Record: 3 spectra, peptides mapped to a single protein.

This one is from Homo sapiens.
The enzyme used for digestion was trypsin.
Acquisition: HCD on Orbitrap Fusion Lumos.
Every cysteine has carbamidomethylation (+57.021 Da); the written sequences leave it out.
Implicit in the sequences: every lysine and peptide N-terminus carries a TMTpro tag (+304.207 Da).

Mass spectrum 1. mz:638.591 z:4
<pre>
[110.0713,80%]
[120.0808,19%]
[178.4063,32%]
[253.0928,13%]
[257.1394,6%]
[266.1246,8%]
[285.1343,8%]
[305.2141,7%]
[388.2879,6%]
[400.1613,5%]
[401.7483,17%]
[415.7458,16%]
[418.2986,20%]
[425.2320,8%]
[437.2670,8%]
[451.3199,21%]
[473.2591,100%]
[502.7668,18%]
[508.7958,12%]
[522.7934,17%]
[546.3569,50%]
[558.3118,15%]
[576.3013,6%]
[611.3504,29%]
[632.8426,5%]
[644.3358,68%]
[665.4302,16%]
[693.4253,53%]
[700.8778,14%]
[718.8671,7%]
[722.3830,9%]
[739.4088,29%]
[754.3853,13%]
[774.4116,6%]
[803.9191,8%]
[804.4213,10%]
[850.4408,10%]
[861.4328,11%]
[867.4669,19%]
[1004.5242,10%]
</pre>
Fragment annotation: 451.3199 y1; 611.3504 y2; 739.4088 y3; 867.4669 y4; 1004.5242 y5; 502.7668 y5^2; 576.3013 y6^2; 632.8426 y7^2; 718.8671 y9^2; 754.3853 y10^2; 803.9191 y11^2; 861.4328 y12^2; 418.2986 b1; 546.3569 b2; 693.4253 b3; 415.7458 b4^2; 473.2591 b5^2; 522.7934 b6^2; 558.3118 b7^2; 644.3358 b9^2; 700.8778 b10^2; 774.4116 b11^2; 722.3830 y3-NH3; 850.4408 y4-NH3; 665.4302 a3; 253.0928 internal-HD; 257.1394 internal-FH-CO; 266.1246 internal-HQ; 285.1343 internal-FH; 400.1613 internal-FHD; 110.0713 imm(H); 120.0808 imm(F); 305.2141 whole tag; 804.4213 y11^2+i
Match: LQFHDVAGDIFHQQCK (99%)

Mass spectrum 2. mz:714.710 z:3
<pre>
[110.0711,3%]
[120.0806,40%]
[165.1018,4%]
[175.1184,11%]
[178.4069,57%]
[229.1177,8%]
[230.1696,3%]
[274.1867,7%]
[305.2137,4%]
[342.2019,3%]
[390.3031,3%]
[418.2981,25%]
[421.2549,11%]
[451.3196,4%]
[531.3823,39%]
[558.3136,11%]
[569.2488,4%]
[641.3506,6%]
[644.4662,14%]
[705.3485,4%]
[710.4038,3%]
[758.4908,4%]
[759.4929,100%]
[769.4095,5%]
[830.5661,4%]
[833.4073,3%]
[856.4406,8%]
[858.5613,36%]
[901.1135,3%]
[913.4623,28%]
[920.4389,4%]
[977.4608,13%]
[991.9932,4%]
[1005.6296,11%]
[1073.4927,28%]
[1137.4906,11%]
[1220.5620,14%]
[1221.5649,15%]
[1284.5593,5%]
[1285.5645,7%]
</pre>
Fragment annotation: 175.1184 y1; 274.1867 y2; 421.2549 y3; 558.3136 y4; 705.3485 y5; 833.4073 y6; 920.4389 y7; 977.4608 y8; 1137.4906 y9; 569.2488 y9^2; 1284.5593 y10; 418.2981 b1; 531.3823 b2; 644.4662 b3; 759.4929 b4; 858.5613 b5; 1005.6296 b6; 641.3506 y5-CH4SO; 769.4095 y6-CH4SO; 856.4406 y7-CH4SO; 913.4623 y8-CH4SO; 1073.4927 y9-CH4SO; 1220.5620 y10-CH4SO; 390.3031 a1; 830.5661 a5; 229.1177 internal-LD; 342.2019 internal-ILD; 110.0711 imm(H); 120.0806 imm(F); 305.2137 whole tag; 1221.5649 y10-CH4SO+i; 1285.5645 y10+i
Match: LILDVFCGSQM(+15.99)HFVR (99%)

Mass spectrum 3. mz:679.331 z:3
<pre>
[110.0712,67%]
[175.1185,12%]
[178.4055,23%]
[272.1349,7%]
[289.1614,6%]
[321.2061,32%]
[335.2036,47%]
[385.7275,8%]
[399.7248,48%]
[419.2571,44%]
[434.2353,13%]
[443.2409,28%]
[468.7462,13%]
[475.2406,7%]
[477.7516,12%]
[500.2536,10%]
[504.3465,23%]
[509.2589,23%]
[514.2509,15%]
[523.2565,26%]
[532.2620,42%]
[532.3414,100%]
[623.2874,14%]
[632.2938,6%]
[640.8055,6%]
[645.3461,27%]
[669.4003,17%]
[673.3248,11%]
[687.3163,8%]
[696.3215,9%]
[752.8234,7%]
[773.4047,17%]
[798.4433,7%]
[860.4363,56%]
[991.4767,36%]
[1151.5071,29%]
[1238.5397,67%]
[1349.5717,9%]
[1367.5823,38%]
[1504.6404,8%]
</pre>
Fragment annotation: 175.1185 y1; 289.1614 y2; 475.2406 y3; 532.2620 y4; 645.3461 y5; 773.4047 y6; 860.4363 y7; 991.4767 y8; 1151.5071 y9; 1238.5397 y10; 1367.5823 y11; 1504.6404 y12; 752.8234 y12^2; 419.2571 b1; 532.3414 b2; 669.4003 b3; 335.2036 b3^2; 798.4433 b4; 399.7248 b4^2; 443.2409 b5^2; 523.2565 b6^2; 632.2938 b8^2; 696.3215 b9^2; 272.1349 y2-NH3; 1349.5717 y11-H2O; 434.2353 b5-H2O^2; 514.2509 b6-H2O^2; 623.2874 b8-H2O^2; 687.3163 b9-H2O^2; 504.3465 a2; 673.3248 p-H2O^3; 110.0712 imm(H)
Match: NIHESCMSQIGWNR (99%)

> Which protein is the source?
Glucose-6-phosphate 1-dehydrogenase (G6PD, P11413).

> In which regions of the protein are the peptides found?
NIHESCMSQIGWNR (153-166), LQFHDVAGDIFHQQCK (371-386), LILDVFCGSQMHFVR (440-454).

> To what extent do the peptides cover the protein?
45/515 residues (9%).